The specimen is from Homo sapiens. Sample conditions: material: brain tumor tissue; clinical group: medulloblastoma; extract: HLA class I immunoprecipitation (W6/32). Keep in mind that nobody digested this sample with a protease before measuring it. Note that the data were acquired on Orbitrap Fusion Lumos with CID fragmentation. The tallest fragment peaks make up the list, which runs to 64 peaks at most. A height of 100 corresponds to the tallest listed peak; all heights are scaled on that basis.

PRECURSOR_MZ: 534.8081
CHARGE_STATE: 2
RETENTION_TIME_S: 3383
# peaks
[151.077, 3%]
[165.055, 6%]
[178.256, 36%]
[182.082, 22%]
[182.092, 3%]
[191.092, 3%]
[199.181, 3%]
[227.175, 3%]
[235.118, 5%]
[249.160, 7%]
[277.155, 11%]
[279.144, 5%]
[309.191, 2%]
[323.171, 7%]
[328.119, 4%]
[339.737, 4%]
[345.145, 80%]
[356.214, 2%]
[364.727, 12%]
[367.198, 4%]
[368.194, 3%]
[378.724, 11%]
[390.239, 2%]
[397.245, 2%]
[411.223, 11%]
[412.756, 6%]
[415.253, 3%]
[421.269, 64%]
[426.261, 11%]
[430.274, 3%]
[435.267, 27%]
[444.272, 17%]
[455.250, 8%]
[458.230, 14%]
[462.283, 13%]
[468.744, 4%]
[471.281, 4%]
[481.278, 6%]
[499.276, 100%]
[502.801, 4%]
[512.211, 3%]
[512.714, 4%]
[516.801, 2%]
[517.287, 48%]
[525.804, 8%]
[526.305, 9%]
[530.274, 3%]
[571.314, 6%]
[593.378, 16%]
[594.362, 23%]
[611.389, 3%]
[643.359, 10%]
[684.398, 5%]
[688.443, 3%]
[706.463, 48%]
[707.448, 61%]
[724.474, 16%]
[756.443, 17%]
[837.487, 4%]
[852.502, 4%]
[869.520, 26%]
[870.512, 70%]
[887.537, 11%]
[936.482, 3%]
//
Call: QAGKILLYY (prob. 99%)
Modified residues: none
Molecular formula: C52H81N11O13
Theoretical neutral mass: 1067.6015 Da
Error: +0.1 ppm
Cleavages seen: 6 of 8
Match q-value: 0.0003
Source protein: Heparan-alpha-glucosaminide N-acetyltransferase (HGSNAT, Q68CP4)
Fragment ions: y2 = 345.15, b8-NH3 = 870.51, b7-NH3 = 707.45, b7-H2O = 706.46, y7 = 869.52, b6-NH3 = 594.36, y1 = 182.08, b8++ = 444.27, b6-H2O = 593.38, b7 = 724.47, y3 = 458.23, b8 = 887.54, internal LY = 277.16, prec-H2O++ isotope = 526.31, prec-H2O++ = 525.80, internal LY-CO = 249.16, b5-NH3 = 481.28, y4 = 571.31, y5 = 684.40, b6 = 611.39, internal IL = 227.18, b4-NH3 = 368.19, internal IL-CO = 199.18, b2-H2O = 182.09, internal LLY = 390.24